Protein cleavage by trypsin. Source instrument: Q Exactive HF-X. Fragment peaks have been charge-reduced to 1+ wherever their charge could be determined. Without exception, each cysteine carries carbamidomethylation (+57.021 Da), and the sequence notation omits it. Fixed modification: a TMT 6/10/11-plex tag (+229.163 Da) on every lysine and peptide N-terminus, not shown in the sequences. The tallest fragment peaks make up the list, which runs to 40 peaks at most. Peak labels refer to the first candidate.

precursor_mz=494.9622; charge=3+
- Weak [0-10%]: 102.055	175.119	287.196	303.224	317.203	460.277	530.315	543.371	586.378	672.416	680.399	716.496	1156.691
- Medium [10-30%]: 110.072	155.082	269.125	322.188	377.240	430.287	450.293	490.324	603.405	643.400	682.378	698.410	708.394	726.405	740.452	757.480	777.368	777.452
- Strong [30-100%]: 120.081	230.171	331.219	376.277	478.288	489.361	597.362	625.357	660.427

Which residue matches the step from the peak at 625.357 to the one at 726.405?
The gap equals 101.048 and corresponds to threonine (T), which has a residue mass of 101.048.

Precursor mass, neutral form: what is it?
(m/z − 1.00728) × 3 = 1481.865 Da.

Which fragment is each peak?
376.277	y1+ +K
489.361	y2+ +L
603.405	y3+ +N
660.427	y4+ +G
757.480	y5+ +P
331.219	b1+ +T
478.288	b2+ +F
625.357	b3+ +F
726.405	b4+ +T
586.378	y3-NH3+
643.400	y4-NH3+
740.452	y5-NH3+
460.277	b2-H2O+
708.394	b4-H2O+
303.224	a1+
450.293	a2+
597.362	a3+
698.410	a4+
155.082	internal-PG
269.125	internal-PGN
120.081	immonium F
230.171	tag ion

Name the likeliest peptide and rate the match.
TFFTPGNLK (prob. 99%)